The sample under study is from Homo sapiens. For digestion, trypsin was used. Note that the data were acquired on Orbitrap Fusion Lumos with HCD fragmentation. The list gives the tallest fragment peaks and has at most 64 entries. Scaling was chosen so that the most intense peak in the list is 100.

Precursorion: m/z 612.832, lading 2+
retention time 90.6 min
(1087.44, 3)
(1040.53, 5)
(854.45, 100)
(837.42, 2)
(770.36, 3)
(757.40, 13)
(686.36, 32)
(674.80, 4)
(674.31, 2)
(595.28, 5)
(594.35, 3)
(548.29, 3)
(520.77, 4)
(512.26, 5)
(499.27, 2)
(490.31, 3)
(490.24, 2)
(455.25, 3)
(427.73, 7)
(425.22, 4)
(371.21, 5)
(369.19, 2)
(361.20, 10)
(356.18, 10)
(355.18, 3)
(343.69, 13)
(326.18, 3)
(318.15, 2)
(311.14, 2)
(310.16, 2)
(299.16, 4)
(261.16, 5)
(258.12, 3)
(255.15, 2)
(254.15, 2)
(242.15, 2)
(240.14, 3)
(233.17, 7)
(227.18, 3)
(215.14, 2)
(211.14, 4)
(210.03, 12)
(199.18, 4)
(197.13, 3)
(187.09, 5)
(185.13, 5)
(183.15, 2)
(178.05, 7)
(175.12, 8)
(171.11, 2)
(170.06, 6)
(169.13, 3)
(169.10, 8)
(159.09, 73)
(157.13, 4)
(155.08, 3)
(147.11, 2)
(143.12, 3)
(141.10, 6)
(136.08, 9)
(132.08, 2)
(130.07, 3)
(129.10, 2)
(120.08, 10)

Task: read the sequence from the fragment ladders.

The neutral mass is 1223.649 Da for the 2+ precursor at m/z 612.832.

y series, read from the C-terminus, beginning at water plus a proton (19.018):
y1 175.12: +156.10 = R
y2 361.20: +186.08 = W
y3 490.24: +129.04 = E
y5 686.36: +196.12 = possibly P + V (order not shown)
y6 757.40: +71.04 = A
y7 854.45: +97.05 = P
y8 1040.53: +186.08 = W
Intact peptide (MH+) less the final y ion: 184.13 = possibly A + L/I (order not shown)

Reading the b ions from the N-terminus, with a proton (1.007) as the start:
b2 185.13: +184.12 = possibly A + L/I (order not shown)
b3 371.21: +186.08 = W

These steps get as far as <184.12>WPA<196.12>EWR, leaving the gaps open.

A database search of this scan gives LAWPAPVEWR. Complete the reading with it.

Gap 184.12 -> LA (184.121)
Gap 196.12 -> PV (196.121)
The whole peptide comes to 1223.645 Da, against 1223.649 measured.

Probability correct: 0.99
Peak assignments:
| m/z | ion |
|---|---|
| 854.45 | y(7) |
| 159.09 | immonium W |
| 686.36 | y(5) |
| 343.69 | y(5)(2+) |
| 757.40 | y(6) |
| 361.20 | y(2) |
| 175.12 | y(1) |
| 169.10 | int PA |
| 427.73 | y(7)(2+) |
| 141.10 | int PA-CO |
| 371.21 | b(3) |
| 1040.53 | y(8) |
| 185.13 | b(2) |
| 512.26 | y(8)-NH3(2+) |
| 157.13 | a(2) |
| 520.77 | y(8)(2+) |
| 169.13 | int PV-CO |
| 355.18 | int AWP |
| 197.13 | int PV |
| 258.12 | int AW |
| 837.42 | y(7)-NH3 |
| 490.24 | y(3) |